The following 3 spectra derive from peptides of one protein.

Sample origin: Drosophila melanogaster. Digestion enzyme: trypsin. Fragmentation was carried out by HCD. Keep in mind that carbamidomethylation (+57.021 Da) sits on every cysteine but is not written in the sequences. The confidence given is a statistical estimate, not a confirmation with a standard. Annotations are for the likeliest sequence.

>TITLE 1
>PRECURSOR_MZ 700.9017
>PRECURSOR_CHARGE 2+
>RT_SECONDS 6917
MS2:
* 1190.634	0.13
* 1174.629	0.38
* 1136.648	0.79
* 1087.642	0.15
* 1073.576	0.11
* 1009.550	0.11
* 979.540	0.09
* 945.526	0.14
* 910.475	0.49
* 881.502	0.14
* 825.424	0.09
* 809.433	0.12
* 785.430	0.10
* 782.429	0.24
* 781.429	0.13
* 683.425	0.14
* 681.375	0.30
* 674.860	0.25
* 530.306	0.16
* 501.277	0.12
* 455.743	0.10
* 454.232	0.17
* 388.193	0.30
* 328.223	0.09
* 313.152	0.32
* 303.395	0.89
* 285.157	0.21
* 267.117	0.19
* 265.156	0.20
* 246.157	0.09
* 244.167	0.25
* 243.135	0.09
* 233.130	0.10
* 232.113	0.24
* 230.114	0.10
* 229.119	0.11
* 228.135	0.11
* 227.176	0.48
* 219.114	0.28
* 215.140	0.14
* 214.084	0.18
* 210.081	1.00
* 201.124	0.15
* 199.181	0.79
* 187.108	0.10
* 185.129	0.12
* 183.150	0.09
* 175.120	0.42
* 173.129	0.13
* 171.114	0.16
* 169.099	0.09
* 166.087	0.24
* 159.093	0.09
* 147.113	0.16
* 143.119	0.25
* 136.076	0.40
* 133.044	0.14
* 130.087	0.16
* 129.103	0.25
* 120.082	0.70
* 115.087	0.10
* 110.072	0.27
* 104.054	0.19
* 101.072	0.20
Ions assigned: 101.072: immonium Q, 120.082: immonium F, 166.087: y1, 199.181: a2, 227.176: b2, 265.156: y2, 328.223: b3, 454.232: int PQLD, 683.425: b6, 945.526: y8, 1073.576: y9, 1136.648: b10, 1174.629: y10
Ranking:
1) LLTQARPQLDVF (99%)

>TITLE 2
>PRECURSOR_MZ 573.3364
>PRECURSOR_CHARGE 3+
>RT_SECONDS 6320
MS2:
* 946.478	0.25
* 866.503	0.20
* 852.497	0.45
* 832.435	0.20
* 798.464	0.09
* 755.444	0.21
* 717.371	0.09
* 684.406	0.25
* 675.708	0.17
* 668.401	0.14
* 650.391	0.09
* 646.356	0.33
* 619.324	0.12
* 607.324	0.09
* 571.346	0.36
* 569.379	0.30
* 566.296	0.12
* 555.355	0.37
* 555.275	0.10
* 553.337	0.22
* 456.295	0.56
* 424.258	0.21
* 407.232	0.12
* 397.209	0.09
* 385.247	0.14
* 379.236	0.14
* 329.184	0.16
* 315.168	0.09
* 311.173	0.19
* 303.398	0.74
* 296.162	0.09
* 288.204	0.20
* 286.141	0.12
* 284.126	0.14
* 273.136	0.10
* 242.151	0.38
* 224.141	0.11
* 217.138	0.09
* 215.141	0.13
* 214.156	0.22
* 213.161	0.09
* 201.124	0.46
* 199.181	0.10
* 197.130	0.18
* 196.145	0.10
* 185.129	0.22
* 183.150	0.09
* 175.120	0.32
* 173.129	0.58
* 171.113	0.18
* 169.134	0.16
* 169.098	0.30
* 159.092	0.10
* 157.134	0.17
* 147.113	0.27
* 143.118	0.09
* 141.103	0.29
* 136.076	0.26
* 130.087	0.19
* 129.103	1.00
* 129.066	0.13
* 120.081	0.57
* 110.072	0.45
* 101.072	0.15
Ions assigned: 175.120: y1, 284.126: int PAD, 288.204: y2, 296.162: int TPP, 397.209: int TPPT, 456.295: y4, 553.337: b5-H2O, 569.379: y5, 571.346: b5, 650.391: b6-H2O, 668.401: b6, 684.406: y6, 755.444: y7, 852.497: y8, 866.503: b8
Ranking:
1) KVELTPPTPADIPAIR (99%)

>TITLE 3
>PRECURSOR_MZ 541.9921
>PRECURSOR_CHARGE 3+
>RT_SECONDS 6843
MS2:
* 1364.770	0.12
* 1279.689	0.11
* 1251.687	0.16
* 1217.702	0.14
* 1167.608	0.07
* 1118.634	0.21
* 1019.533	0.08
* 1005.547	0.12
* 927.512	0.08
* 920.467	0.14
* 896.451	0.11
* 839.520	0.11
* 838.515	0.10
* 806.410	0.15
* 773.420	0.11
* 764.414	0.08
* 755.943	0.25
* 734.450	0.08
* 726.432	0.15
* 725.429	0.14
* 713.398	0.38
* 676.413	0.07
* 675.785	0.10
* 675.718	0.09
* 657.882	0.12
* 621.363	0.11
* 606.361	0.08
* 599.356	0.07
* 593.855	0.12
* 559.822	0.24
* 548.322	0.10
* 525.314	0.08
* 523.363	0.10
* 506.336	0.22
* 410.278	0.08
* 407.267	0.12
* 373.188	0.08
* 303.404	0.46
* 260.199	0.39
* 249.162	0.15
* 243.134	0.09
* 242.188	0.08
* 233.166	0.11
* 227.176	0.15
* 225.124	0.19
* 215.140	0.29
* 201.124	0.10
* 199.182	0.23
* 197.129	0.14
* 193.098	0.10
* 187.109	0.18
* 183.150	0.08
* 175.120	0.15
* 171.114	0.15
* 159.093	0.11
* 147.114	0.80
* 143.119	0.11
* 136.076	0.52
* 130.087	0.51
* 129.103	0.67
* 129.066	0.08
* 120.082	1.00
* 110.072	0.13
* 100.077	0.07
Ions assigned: 120.082: immonium F, 129.103: y1-H2O, 130.087: y1-NH3, 147.114: y1, 197.129: int LT(-h2o), 199.182: a2, 227.176: b2, 242.188: y2-H2O, 260.199: y2, 407.267: y3, 506.336: y4, 559.822: b10(2+), 593.855: y10(2+), 621.363: y5, 657.882: y11(2+), 734.450: y6, 755.943: y13(2+), 1118.634: b10, 1217.702: b11, 1364.770: b12
Ranking:
1) LLT(-h2o)QARPQLDVFLK (90%)

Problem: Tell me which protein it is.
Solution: ATP synthase subunit g (ATPsynG, Q9VKM3).

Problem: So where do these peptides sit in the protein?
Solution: LLTQARPQLDVF (15-26), LLTQARPQLDVFLK (15-28), KVELTPPTPADIPAIR (31-46).

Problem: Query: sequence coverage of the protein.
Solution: The sequence coverage is 30 of 99 residues, equal to 30%.